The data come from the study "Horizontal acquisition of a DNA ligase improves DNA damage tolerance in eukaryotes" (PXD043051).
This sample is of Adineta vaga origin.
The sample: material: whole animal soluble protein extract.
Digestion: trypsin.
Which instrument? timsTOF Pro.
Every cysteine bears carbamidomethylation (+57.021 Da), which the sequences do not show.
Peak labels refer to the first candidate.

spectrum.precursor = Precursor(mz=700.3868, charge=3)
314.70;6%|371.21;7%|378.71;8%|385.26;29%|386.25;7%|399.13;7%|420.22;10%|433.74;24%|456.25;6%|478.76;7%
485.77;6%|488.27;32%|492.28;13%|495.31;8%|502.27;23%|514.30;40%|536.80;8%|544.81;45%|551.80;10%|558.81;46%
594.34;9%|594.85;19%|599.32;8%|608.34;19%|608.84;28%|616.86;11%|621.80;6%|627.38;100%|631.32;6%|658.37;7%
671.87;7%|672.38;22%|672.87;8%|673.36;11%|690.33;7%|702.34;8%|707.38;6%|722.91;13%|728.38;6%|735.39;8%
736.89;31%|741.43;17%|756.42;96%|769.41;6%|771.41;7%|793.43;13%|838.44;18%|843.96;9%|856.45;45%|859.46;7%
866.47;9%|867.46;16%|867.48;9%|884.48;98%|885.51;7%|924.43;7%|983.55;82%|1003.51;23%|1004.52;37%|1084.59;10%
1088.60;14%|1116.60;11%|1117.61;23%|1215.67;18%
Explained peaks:
m/z 385.26: y3 +LPR
m/z 514.30: y4 +E
m/z 627.38: y5 +L
m/z 756.42: y6 +E
m/z 378.71: y6^2
m/z 884.48: y7 +Q
m/z 983.55: y8 +V
m/z 492.28: y8^2
m/z 741.43: b6
m/z 856.45: b7 +D
m/z 1003.51: b8 +F
m/z 502.27: b8^2
m/z 1116.60: b9 +I
m/z 558.81: b9^2
m/z 1215.67: b10 +V
m/z 608.34: b10^2
m/z 672.38: b11^2 +Q
m/z 736.89: b12^2 +E
m/z 793.43: b13^2 +L
m/z 866.47: y7-H2O
m/z 867.46: y7-NH3
m/z 433.74: y7-H2O^2
m/z 838.44: b7-H2O
m/z 420.22: b7-NH3^2
m/z 728.38: b12-NH3^2
m/z 1088.60: a9
m/z 608.84: b10^2+i
Rank 1: IRKEDVDFIVQELELPR
Estimated probability: 0.99
PTMs: none
Chemical formula: C94H155N25O29
Calculated mass: 2098.1423 Da
Precursor error: -1.8 ppm
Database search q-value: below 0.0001
Precursor neutral mass: 2098.139 Da
Stretches of unproven order: I1-V6, L15-R17